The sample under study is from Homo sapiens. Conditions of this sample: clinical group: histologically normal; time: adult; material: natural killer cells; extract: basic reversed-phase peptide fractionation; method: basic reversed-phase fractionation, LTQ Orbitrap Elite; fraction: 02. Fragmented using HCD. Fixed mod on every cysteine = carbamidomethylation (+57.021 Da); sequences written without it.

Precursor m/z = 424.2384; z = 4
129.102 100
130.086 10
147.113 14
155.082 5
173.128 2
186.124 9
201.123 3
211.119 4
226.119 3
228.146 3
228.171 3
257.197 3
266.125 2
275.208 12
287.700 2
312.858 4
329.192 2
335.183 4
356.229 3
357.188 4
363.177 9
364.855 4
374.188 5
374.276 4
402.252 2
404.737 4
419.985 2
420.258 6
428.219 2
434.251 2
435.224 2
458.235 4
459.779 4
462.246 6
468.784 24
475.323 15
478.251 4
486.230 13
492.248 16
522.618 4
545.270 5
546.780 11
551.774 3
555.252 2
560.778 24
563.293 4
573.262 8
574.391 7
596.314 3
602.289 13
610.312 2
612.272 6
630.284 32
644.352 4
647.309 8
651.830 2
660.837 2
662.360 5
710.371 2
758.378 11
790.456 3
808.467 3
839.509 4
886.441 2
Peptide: AREESGKPGAHVTVKK 99%
Mods: none; Molecular formula: C72H124N24O23; Monoisotopic mass: 1692.9271 Da; Mass error: -1.5 ppm; Matched intensity: 87%; Cleavages seen: 13 of 15; From protein: Heterogeneous nuclear ribonucleoproteins A2/B1 (HNRNPA2B1, P22626); Location: 98-113; Observed mass: 1692.924 Da
Explained peaks: 129.10 (y1-H2O), 130.09 (y1-NH3), 147.11 (y1), 155.08 (internal-PG), 173.13 (internal-VT-CO), 186.12 (internal-GK), 201.12 (internal-VT), 211.12 (b2-NH3), 226.12 (internal-PGA), 228.15 (b2), 228.17 (internal-VK), 257.20 (y2-H2O), 266.13 (internal-GAH), 275.21 (y2), 287.70 (y5²⁺), 312.86 (y9³⁺), 329.19 (a3), 356.23 (y6²⁺), 357.19 (b3), 363.18 (internal-PGAH), 374.19 (b11³⁺), 374.28 (y3), 419.99 (precursor-NH3⁴⁺), 420.26 (y8²⁺), 428.22 (b8²⁺), 458.24 (a4), 459.78 (y9-H2O²⁺), 462.25 (internal-PGAHV), 468.78 (y9²⁺), 475.32 (y4), 486.23 (b4), 492.25 (b10²⁺), 545.27 (a5), 551.77 (b11-H2O²⁺), 555.25 (b5-H2O), 560.78 (b11²⁺), 563.29 (internal-PGAHVT), 573.26 (b5), 574.39 (y5), 602.29 (a6), 610.31 (b12²⁺), 612.27 (b6-H2O), 630.28 (b6), 651.83 (b13-H2O²⁺), 660.84 (b13²⁺), 710.37 (b14²⁺), 758.38 (b7), 839.51 (y8)